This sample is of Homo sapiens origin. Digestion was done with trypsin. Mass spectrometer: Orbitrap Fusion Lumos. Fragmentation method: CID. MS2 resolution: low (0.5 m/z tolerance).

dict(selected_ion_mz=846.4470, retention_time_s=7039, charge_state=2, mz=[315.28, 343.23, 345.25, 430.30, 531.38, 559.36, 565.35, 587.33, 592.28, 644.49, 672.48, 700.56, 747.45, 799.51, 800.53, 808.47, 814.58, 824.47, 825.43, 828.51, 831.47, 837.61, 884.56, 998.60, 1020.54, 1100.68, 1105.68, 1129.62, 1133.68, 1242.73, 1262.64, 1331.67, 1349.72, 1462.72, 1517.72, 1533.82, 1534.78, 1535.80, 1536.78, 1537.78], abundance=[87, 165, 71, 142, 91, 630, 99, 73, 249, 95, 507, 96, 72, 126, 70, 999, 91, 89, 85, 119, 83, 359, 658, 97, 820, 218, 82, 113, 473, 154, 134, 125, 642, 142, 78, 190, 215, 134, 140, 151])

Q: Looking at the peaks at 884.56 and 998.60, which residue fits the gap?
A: With a residue mass of 114.04, asparagine (N) matches the gap of 114.04.

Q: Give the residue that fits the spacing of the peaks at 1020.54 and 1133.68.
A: That is a gap of 113.14, so it matches leucine or isoleucine (L/I) (residue mass 113.08).

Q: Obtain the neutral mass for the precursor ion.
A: With 1.00728 as the proton mass, (m/z − 1.00728) × 2 = 1690.879 Da.

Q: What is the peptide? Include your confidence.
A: [TMT6plex]-ISELPDNMLSTSR
ID confidence: almost certain

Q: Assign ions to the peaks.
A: 315.28: a1+ | 343.23: b1+ | 345.25: y3-H2O+ | 430.30: b2+ | 531.38: a3+ | 559.36: b3+ | 644.49: a4+ | 672.48: b4+ | 808.47: y7+ | 837.61: p-H2O++ | 884.56: b6+ | 998.60: b7+ | 1020.54: y9+ | 1129.62: b8+ | 1133.68: y10+ | 1242.73: b9+ | 1262.64: y11+ | 1331.67: y12-H2O+ | 1349.72: y12+ | 1517.72: b12+

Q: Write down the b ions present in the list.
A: b1, b2, b3, b4, b6, b7, b8, b9 and b12.